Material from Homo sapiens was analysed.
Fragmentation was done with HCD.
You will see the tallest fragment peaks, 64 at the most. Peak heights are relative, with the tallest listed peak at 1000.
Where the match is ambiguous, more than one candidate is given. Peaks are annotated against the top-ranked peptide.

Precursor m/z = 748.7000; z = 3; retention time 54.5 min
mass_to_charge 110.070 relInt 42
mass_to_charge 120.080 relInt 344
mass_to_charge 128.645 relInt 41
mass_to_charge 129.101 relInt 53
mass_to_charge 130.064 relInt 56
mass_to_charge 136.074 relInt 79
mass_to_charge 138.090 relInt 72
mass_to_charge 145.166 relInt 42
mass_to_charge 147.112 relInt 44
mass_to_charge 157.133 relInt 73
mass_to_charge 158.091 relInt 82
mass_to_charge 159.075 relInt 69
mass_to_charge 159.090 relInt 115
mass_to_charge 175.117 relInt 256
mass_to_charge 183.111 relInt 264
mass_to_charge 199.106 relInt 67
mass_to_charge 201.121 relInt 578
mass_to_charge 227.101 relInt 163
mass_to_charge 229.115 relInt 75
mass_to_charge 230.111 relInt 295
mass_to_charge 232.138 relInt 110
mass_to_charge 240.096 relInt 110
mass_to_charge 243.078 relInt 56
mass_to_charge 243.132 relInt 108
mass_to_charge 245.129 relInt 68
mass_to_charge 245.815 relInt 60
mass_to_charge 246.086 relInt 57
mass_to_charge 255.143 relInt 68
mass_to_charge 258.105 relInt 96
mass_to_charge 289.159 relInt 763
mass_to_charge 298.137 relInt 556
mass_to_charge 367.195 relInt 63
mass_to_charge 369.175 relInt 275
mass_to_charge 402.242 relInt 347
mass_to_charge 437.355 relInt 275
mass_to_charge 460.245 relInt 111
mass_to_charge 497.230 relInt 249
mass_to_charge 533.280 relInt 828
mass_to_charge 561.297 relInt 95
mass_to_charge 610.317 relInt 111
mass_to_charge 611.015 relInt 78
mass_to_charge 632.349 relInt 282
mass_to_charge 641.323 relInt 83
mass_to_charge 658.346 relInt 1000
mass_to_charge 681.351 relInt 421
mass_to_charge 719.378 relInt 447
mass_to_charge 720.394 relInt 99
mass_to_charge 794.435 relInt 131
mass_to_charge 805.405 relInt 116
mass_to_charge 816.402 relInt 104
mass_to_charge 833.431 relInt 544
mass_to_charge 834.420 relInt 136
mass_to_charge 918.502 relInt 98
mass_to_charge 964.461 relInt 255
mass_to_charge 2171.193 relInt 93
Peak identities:
y1	175.117
y2	232.138
y3	289.159
y4	402.242
y5	533.280
y6	632.349
y7	719.378
y9	964.461
b2	229.115
y1-NH3	158.091
y8-NH3	816.402
a2	201.121
internal PE-CO	199.106
internal PE	227.101
internal EQ-CO	230.111
internal EQ-H2O	240.096
internal Q(deam)L	243.132
internal ML	245.129
internal MN	246.086
internal EQ	258.105
internal PEA	298.137
internal PEAA	369.175
First choice: EVPEAAQ(deam)LALEQMNSVMLGGR
Chance of being right: 40%
Also possible: EVPEAAQLALEQ(deam)MNSVMLGGR (prob. 30%); EVPEAAQLALEQMNSVMLGGR via the M+1 peak (prob. 30%)
Protein: Poly(U)-binding-splicing factor PUF60 (PUF60, Q9UHX1)
Location: 178-198
Measured neutral mass: 2243.078 Da